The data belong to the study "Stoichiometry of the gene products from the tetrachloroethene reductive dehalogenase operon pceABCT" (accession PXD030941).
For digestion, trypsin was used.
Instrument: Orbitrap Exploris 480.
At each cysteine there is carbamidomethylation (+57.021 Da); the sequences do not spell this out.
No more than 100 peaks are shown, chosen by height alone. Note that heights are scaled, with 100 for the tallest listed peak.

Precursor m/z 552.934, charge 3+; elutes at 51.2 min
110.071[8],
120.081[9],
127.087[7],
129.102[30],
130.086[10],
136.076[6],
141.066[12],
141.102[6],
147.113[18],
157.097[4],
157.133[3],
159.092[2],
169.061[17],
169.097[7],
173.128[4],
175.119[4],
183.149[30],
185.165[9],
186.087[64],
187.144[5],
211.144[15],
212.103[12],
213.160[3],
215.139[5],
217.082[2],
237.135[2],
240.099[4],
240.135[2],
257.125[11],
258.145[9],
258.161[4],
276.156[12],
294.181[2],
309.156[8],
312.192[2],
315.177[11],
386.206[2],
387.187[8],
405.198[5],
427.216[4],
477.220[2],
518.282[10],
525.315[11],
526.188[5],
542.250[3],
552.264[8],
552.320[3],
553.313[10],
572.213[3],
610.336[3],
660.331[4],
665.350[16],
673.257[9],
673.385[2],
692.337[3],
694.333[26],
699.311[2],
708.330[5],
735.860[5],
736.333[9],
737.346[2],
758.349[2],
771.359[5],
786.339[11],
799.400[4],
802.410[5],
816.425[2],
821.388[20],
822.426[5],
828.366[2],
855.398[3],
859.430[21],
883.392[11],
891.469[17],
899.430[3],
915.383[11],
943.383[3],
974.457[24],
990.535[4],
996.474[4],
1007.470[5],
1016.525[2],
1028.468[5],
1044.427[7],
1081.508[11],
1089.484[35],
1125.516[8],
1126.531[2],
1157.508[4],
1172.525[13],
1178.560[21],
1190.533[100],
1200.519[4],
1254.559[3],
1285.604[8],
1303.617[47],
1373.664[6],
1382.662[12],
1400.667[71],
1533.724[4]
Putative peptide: ANAPLTDDGHFIEEK
Confidence: 0.99
Alternatives: none
Molecular formula: C72H109N19O26; Calculated monoisotopic mass: 1655.7791 Da; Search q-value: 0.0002; Precursor neutral mass: 1655.780 Da
What each peak is: {"110.071": "immonium H", "120.081": "immonium F", "129.102": "y1-H2O", "130.086": "y1-NH3", "141.102": "internal AP-CO", "147.113": "y1", "169.061": "b2-NH3", "169.097": "internal AP", "183.149": "internal PL-CO", "186.087": "b2", "187.144": "internal LT-CO", "211.144": "internal PL", "215.139": "internal LT", "217.082": "internal TD", "240.099": "b3-NH3", "257.125": "b3", "258.145": "y2-H2O", "276.156": "y2", "294.181": "internal PLT-H2O", "312.192": "internal PLT", "387.187": "y3-H2O", "405.198": "y3", "427.216": "internal PLTD", "518.282": "y4", "665.350": "y5", "802.410": "y6", "859.430": "y7", "974.457": "y8", "1089.484": "y9", "1172.525": "y10-H2O", "1190.533": "y10", "1285.604": "y11-H2O", "1303.617": "y11", "1382.662": "y12-H2O", "1400.667": "y12"}